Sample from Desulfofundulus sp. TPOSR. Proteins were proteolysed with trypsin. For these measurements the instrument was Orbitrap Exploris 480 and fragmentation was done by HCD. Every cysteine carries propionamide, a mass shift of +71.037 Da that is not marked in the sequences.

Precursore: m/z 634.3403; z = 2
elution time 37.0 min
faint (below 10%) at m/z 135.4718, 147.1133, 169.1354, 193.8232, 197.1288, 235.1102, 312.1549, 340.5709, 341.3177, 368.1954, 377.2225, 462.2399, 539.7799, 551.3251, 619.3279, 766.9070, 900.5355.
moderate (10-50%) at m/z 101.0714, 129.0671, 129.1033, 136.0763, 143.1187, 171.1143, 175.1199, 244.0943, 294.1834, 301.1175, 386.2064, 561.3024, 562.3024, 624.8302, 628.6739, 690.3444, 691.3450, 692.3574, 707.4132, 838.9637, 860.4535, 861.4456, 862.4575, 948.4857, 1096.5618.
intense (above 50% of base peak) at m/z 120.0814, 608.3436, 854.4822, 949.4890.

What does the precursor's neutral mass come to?
First m/z − 1.00728, then × 2: 1266.666 Da.

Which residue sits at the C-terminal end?
That is lysine (K).

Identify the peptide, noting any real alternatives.
- GADGIFVGSGIFK (prob. 0.99)

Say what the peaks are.
a2 101.07; immonium F 120.08; b2 129.07; y1-H2O 129.10; int(GI-CO) 143.12; y1 147.11; int(GI) 171.11; b3 244.09; y2 294.18; b4 301.12; y5 551.33; y11-H2O++ 561.30; y6 608.34; y7 707.41; y8 854.48

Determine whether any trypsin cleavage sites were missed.
Zero missed sites.

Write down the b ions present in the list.
b2, b3 and b4.